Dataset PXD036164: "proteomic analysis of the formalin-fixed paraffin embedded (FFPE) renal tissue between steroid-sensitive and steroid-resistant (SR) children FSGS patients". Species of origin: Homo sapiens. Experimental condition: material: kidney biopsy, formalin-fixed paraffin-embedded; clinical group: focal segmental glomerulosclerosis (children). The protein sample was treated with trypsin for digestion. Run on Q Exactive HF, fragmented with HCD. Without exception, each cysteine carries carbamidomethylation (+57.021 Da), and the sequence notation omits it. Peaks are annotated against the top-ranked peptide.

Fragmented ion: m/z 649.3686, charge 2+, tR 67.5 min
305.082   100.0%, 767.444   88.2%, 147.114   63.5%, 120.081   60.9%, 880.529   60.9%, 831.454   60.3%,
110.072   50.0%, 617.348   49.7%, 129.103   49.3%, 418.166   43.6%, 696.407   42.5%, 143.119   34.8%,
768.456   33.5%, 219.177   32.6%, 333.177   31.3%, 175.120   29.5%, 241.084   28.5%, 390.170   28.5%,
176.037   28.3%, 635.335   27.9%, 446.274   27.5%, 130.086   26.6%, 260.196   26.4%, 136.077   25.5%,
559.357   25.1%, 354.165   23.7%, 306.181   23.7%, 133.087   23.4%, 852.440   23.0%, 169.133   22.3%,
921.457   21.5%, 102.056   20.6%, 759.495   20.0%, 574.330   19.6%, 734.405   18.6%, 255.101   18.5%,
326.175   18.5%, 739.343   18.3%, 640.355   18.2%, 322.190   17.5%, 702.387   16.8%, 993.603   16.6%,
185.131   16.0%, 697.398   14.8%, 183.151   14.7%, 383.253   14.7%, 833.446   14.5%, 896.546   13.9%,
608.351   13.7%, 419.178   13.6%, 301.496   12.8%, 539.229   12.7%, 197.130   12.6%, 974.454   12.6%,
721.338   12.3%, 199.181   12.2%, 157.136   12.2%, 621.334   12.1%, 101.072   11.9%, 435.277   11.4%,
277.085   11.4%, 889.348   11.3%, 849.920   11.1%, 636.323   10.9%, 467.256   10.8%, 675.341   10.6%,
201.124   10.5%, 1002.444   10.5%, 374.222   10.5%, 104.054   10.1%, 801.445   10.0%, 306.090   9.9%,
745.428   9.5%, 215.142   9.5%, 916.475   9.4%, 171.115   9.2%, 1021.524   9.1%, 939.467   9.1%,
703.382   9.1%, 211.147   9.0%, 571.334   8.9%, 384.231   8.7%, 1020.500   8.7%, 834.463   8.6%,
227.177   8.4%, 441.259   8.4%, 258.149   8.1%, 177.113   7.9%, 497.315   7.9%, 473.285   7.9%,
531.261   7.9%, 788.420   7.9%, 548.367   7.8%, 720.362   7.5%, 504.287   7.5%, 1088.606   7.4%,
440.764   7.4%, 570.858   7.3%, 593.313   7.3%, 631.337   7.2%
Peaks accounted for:
- 147.114: y1 +K
- 260.196: y2 +L
- 759.495: y7
- 896.546: y8 +H
- 255.101: b2 +(fo)-EP
- 539.229: b4 +FH
- 739.343: b6 +SI
- 852.440: b7 +L
- 939.467: b8 +S
- 129.103: y1-H2O
- 130.086: y1-NH3
- 721.338: b6-H2O
- 921.457: b8-H2O
- 1020.500: b9-H2O
- 640.355: precursor-H2O^2
- 102.056: E immonium
- 110.072: H immonium
- 120.081: F immonium
Putative peptide: (fo)-EPFHSILSVLK [0.80]
Neutral mass: 1296.723 Da